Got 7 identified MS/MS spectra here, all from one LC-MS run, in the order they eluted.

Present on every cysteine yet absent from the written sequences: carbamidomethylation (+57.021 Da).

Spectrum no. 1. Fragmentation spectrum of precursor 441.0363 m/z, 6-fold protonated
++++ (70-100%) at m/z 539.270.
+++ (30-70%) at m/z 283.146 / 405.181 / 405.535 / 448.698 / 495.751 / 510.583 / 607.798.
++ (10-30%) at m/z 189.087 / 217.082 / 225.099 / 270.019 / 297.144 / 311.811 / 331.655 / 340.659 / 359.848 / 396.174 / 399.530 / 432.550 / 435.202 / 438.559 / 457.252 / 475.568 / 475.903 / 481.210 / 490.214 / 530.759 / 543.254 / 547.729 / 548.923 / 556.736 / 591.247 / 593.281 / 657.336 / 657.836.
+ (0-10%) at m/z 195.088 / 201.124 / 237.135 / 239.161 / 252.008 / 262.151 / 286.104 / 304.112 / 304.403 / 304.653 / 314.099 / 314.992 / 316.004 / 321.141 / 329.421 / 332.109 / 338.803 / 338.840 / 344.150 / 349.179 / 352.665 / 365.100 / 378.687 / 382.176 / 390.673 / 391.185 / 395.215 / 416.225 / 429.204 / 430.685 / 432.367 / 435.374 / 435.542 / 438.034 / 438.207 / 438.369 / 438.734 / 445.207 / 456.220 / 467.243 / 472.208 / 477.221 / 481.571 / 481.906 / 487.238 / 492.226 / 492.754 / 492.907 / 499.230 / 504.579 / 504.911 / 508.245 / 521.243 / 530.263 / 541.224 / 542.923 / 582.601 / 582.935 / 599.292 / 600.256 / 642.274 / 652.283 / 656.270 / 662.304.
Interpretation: [-17.0265]-QRTSHSESTDSEVHSGGSHRPHSR
Certainty: very strong, 99%
Modified residues: cyclisation to pyroglutamate on the N-terminus
Precursor error: -1.2 ppm
Explained intensity: 64%
Fragment annotation:
189.087 → int(TS)
217.082 → int(SE)
225.099 → int(SH)
237.135 → int(VH)
262.151 → y2
286.104 → int(SES-H2O)
297.144 → b5++
304.112 → int(SES)
314.099 → int(DSE-H2O)
331.655 → b6-H2O++
332.109 → int(DSE)
340.659 → b6++
359.848 → y10+++
395.215 → y6++
396.174 → b7-H2O++
405.181 → b7++
405.535 → y11+++
438.034 → parent-H2O^6
438.559 → y12+++
438.734 → y7++
448.698 → b8++
456.220 → b4
467.243 → y8++
481.571 → y13+++
487.238 → y9-NH3++
490.214 → b9-H2O++
495.751 → y9++
510.583 → y14+++
530.263 → y10-H2O++
530.759 → y10-NH3++
539.270 → y10++
547.729 → b10-H2O++
548.923 → y15+++
556.736 → b10++
582.601 → y16+++
582.935 → y16+++ isotope
591.247 → b11-H2O++
593.281 → b5
599.292 → y11-NH3++
600.256 → b11++
607.798 → y11++
657.336 → y12++
657.836 → y12++ isotope
662.304 → b6-H2O

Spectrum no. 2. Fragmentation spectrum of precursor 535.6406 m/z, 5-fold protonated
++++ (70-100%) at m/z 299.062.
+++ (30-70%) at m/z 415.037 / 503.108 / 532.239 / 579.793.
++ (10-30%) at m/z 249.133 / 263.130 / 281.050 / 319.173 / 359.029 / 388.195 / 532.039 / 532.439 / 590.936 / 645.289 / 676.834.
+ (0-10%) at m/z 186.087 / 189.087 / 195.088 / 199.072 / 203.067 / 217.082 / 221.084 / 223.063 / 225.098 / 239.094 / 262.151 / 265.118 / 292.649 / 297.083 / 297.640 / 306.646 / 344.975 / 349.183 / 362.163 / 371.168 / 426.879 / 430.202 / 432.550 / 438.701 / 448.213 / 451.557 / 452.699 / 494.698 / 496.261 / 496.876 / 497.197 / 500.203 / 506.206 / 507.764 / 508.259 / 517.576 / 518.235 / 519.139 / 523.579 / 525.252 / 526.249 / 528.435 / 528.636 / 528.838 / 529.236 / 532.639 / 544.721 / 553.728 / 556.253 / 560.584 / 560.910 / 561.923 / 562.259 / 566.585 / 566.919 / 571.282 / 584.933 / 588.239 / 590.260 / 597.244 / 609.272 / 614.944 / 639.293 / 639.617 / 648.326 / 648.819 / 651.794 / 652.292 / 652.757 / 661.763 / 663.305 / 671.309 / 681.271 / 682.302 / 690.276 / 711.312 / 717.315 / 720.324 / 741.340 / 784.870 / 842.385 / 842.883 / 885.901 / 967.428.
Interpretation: RSSGHSEYSDSEGHSGFSQRPHSR
Certainty: very strong, 99%
Modified residues: none
Precursor error: +0.1 ppm
Explained intensity: 49%
Fragment annotation:
186.087 → b4-NH3++
189.087 → int(SE-CO)
195.088 → int(GH)
199.072 → int(SE-H2O)
203.067 → int(SD)
217.082 → int(SE)
225.098 → int(HS)
262.151 → y2
263.130 → b5++
297.640 → b6-H2O++
306.646 → b6++
362.163 → b7-H2O++
371.168 → b7++
388.195 → b4
432.550 → y11+++
451.557 → y12+++
452.699 → b8++
496.261 → y4
506.206 → b14+++
507.764 → y8++
523.579 → y14+++
525.252 → b5
532.039 → parent-H2O^5
532.239 → parent-NH3^5
532.439 → parent-NH3^5 isotope
532.639 → parent-NH3^5 2nd isotope
544.721 → b10-H2O++
553.728 → b10++
561.923 → y15+++
562.259 → y15+++ isotope
571.282 → y10-NH3++
579.793 → y10++
588.239 → b11-H2O++
590.936 → y16+++
597.244 → b11++
645.289 → y17+++
648.326 → y11++
652.757 → b12-H2O++
661.763 → b12++
676.834 → y12++
681.271 → b13-H2O++
690.276 → b13++
717.315 → y19+++
784.870 → y14++
842.385 → y15++
842.883 → y15++ isotope
885.901 → y16++
967.428 → y17++

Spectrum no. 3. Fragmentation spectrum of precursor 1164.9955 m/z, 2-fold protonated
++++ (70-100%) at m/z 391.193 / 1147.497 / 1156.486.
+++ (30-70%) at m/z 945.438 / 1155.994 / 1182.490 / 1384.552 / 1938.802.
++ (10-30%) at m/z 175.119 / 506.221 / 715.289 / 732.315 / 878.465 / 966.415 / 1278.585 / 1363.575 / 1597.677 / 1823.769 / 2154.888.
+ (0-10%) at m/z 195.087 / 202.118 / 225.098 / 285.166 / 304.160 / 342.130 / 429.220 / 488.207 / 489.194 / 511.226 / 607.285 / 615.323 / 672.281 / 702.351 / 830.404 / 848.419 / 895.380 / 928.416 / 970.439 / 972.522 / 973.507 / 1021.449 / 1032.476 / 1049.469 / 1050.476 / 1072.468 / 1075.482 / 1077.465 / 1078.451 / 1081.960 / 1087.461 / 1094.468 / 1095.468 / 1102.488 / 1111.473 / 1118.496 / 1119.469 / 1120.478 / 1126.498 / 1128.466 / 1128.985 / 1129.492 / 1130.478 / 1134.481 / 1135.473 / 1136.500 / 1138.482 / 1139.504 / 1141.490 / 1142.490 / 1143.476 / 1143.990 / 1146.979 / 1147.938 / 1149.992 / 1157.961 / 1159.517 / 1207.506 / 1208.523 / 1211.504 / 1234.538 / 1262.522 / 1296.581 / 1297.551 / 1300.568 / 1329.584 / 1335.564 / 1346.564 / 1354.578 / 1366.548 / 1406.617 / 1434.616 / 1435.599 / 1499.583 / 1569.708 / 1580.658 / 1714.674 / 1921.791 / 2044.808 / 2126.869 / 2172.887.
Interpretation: RQGSSVSQDSDSEAYPEDSER
Certainty: very strong, 99%
Modified residues: none
Precursor error: +1.1 ppm
Explained intensity: 80%
Fragment annotation:
175.119 → y1
285.166 → b2
304.160 → y2
342.130 → int(PED)
391.193 → y3
429.220 → b4
488.207 → y4-H2O
489.194 → y4-NH3
506.221 → y4
615.323 → b6
702.351 → b7
715.289 → y6-NH3
732.315 → y6
830.404 → b8
895.380 → y7
928.416 → b9-NH3
945.438 → b9
966.415 → y8
1032.476 → b10
1077.465 → y9-H2O
1078.451 → y9-NH3
1095.468 → y9
1129.492 → b11-H2O
1130.478 → b11-NH3
1147.497 → b11
1155.994 → parent-H2O++
1156.486 → parent-NH3++
1182.490 → y10
1234.538 → b12
1346.564 → b13-NH3
1363.575 → b13
1366.548 → y12-H2O
1384.552 → y12
1406.617 → a14
1434.616 → b14
1499.583 → y13
1580.658 → b15-NH3
1597.677 → b15
1714.674 → y15
1823.769 → b17
1921.791 → b18-NH3
1938.802 → b18
2044.808 → y19
2126.869 → a20
2154.888 → b20
2172.887 → y20

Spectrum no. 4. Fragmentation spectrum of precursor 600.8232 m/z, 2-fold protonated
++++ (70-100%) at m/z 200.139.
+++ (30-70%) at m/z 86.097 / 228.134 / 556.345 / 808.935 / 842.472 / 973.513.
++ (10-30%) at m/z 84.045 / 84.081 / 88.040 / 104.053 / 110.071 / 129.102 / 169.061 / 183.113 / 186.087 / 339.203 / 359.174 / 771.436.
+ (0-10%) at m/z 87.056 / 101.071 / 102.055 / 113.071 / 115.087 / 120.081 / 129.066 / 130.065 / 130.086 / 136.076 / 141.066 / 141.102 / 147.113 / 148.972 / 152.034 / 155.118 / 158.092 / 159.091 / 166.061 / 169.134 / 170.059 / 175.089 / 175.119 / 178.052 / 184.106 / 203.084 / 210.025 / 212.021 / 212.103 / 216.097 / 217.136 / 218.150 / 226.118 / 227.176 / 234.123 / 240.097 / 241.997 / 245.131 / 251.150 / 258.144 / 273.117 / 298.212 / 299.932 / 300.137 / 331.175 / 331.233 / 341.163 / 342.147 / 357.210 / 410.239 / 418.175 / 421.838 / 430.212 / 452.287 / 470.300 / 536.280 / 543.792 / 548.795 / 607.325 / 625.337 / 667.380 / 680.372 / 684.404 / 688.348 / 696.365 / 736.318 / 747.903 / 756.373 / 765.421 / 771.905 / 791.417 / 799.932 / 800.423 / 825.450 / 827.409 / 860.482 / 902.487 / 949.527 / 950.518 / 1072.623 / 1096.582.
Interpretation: NLMASQPQLAK
Certainty: very strong, 99%
Modified residues: none
Precursor error: -1.2 ppm
Explained intensity: 64%
Fragment annotation:
84.045 → immonium Q-NH3
84.081 → immonium K-NH3
86.097 → immonium L/I
87.056 → a1
101.071 → immonium Q
104.053 → immonium M
129.102 → y1-H2O
130.086 → y1-NH3
147.113 → y1
175.089 → int(MA-CO)
200.139 → a2
203.084 → int(MA)
216.097 → int(SQ)
217.136 → int(LM-CO)
218.150 → y2
226.118 → int(QP)
228.134 → b2
245.131 → int(LM)
331.233 → y3
339.203 → int(PQL)
341.163 → b3-H2O
342.147 → b3-NH3
359.174 → b3
410.239 → int(PQLA)
418.175 → int(MASQ)
430.212 → b4
556.345 → y5
667.380 → y6-NH3
684.404 → y6
771.436 → y7
825.450 → y8-NH3
842.472 → y8
973.513 → y9

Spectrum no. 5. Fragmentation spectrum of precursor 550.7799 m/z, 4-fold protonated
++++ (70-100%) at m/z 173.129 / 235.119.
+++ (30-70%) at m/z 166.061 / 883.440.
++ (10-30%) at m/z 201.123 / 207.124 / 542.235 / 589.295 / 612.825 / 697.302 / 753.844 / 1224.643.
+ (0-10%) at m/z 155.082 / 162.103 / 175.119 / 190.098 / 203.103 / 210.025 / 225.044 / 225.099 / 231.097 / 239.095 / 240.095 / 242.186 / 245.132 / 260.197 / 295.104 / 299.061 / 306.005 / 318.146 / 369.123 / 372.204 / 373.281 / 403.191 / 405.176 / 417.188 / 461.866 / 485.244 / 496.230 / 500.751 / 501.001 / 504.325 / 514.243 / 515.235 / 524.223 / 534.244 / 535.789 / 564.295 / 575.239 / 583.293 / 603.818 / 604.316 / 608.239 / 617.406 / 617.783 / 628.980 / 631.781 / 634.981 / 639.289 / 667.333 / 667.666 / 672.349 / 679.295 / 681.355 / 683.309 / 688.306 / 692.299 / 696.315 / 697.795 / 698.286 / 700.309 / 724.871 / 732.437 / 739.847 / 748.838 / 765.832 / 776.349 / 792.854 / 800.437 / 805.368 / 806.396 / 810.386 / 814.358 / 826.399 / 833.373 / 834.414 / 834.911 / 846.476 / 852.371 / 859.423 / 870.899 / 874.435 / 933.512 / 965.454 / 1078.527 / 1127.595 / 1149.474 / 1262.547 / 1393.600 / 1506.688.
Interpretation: SIPHPGYSHPGHSNDLMLIK
Certainty: very strong, 99%
Modified residues: none
Precursor error: +0.4 ppm
Explained intensity: 65%
Fragment annotation:
155.082 → int(PG)
173.129 → a2
201.123 → b2
207.124 → int(PH-CO)
225.099 → int(SH)
235.119 → int(PH)
242.186 → y2-H2O
245.132 → int(LM)
260.197 → y2
318.146 → int(PGY)
373.281 → y3
405.176 → int(PGYS)
500.751 → y18++++
501.001 → y18++++ isotope
504.325 → y4
535.789 → y9++
542.235 → int(PGYSH)
564.295 → y10++
589.295 → y16+++
603.818 → y11-H2O++
604.316 → y11-NH3++
608.239 → int(PGHSND)
612.825 → y11++
617.406 → y5
634.981 → y17+++
639.289 → int(PHPGYS)
667.333 → y18+++
667.666 → y18+++ isotope
672.349 → y12-H2O++
681.355 → y12++
724.871 → y13++
732.437 → y6
806.396 → y14++
826.399 → y15-NH3++
834.911 → y15++
846.476 → y7
874.435 → y16-H2O++
883.440 → y16++
933.512 → y8
1127.595 → y10
1224.643 → y11

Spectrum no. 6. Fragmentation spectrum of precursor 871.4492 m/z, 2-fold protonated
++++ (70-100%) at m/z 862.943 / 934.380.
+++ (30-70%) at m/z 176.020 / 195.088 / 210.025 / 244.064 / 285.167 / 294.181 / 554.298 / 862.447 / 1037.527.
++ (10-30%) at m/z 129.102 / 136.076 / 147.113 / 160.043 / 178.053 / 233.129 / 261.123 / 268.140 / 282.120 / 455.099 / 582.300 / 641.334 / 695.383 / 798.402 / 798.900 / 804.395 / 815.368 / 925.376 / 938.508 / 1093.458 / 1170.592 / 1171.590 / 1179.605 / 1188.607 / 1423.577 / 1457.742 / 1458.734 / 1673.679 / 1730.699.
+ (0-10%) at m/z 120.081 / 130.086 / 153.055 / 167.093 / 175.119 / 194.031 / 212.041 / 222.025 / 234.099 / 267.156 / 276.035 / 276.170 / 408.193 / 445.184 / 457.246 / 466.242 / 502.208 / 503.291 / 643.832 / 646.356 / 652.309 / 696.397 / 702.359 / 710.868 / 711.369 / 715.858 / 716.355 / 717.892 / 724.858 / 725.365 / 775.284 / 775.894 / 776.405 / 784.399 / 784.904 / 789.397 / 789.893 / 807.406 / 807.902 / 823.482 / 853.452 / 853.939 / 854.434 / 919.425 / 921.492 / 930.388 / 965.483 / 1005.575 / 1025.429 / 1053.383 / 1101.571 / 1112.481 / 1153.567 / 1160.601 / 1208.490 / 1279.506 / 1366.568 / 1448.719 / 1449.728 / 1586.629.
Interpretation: QRPAEIKDYSPYFK
Certainty: very strong, 99%
Modified residues: none
Precursor error: +0.2 ppm
Explained intensity: 48%
Fragment annotation:
120.081 → immonium F
129.102 → y1-H2O
130.086 → y1-NH3
136.076 → immonium Y
147.113 → y1
233.129 → int(PY-CO)
261.123 → int(PY)
267.156 → b2-H2O
268.140 → b2-NH3
276.170 → y2-H2O
285.167 → b2
294.181 → y2
408.193 → int(PYF)
457.246 → y3
554.298 → y4
582.300 → b5
641.334 → y5
695.383 → b6
715.858 → b12-H2O++
716.355 → b12-NH3++
724.858 → b12++
725.365 → b12++ isotope
789.397 → b13-H2O++
789.893 → b13-NH3++
798.402 → b13++
798.900 → y13-NH3++
804.395 → y6
823.482 → b7
862.447 → parent-H2O++
862.943 → parent-NH3++
919.425 → y7
921.492 → b8-NH3
938.508 → b8
1101.571 → b9
1160.601 → y9
1170.592 → b10-H2O
1171.590 → b10-NH3
1188.607 → b10
1448.719 → b12
1449.728 → b12 isotope
1457.742 → y12
1458.734 → y12 isotope

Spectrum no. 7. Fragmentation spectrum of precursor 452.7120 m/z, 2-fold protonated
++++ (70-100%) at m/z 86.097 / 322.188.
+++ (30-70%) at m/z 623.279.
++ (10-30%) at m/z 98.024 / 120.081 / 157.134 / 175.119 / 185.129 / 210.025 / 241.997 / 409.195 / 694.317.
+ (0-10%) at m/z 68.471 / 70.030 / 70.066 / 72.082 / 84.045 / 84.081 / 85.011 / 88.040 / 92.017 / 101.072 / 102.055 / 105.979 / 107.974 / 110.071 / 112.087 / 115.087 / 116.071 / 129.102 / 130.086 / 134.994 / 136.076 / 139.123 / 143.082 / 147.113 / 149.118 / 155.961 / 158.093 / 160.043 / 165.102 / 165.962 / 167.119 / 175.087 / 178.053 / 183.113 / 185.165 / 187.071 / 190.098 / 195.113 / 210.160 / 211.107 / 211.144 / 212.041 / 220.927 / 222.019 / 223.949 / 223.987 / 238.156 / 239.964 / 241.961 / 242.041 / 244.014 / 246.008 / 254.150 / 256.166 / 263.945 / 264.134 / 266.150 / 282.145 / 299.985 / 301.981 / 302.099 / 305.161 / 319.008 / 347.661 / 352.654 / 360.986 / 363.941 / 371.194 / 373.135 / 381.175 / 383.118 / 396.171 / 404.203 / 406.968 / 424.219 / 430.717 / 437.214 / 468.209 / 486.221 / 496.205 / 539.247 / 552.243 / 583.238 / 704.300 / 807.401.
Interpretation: DAPPSDFR
Certainty: strong, 95%
Modified residues: none
Precursor error: +0.9 ppm
Explained intensity: 23%
Fragment annotation:
70.066 → immonium P
88.040 → a1
112.087 → immonium R-NH3
120.081 → immonium F
158.093 → y1-NH3
175.119 → y1
187.071 → b2
264.134 → int(PPS-H2O)
266.150 → int(APP)
282.145 → int(PPS)
305.161 → y2-NH3
322.188 → y2
381.175 → b4
437.214 → y3
468.209 → b5
583.238 → b6

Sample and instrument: Source species: Homo sapiens. Sample conditions: material: reconstructed human epidermis. The proteins were cleaved with trypsin. Acquisition was done on Q Exactive HF.